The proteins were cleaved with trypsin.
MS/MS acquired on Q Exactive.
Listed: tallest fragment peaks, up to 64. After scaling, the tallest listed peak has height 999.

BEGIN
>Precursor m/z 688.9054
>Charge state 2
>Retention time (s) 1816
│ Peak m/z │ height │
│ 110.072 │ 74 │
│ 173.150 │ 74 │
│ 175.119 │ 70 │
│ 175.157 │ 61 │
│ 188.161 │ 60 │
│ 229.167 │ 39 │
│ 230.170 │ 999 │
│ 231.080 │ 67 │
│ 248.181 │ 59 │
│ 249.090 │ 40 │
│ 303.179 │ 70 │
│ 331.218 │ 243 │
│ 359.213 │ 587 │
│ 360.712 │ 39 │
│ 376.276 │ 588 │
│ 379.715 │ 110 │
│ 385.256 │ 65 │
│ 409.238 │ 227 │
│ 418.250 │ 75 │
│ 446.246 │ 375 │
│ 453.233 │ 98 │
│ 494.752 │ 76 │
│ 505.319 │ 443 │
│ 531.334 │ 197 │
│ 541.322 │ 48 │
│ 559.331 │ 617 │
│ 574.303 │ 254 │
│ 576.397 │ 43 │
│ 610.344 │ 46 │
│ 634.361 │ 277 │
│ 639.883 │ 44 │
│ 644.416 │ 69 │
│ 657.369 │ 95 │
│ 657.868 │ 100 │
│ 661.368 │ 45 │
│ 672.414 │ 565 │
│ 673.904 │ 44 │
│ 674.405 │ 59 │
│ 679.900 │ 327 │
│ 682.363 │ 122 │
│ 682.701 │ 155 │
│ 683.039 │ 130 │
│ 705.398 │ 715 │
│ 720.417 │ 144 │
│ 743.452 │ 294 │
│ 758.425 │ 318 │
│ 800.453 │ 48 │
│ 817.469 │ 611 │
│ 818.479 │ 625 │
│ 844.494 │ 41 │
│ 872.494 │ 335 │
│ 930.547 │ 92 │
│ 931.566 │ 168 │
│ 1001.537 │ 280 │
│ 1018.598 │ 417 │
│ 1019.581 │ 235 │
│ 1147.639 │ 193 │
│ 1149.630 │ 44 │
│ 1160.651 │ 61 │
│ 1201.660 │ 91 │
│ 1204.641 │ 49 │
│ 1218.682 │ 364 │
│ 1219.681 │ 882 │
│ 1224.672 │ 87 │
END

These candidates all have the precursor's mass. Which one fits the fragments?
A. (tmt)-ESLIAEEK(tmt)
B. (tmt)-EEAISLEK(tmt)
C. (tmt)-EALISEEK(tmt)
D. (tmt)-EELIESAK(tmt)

(tmt)-ESLIAEEK(tmt), choice A. Counting the matched b and y ions gives 14 for A, 6 for B, 8 for C and 4 for D.

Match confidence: 99%
Ion assignments: 230.17 is cleaved tag; 331.22 is a1; 359.21 is b1; 376.28 is y1; 418.25 is a2; 446.25 is b2; 505.32 is y2; 531.33 is a3; 541.32 is b3-H2O; 559.33 is b3; 634.36 is y3; 644.42 is a4; 672.41 is b4; 679.90 is precursor-H2O++; 705.40 is y4; 743.45 is b5; 818.48 is y5; 844.49 is a6; 872.49 is b6; 931.57 is y6; 1001.54 is b7; 1018.60 is y7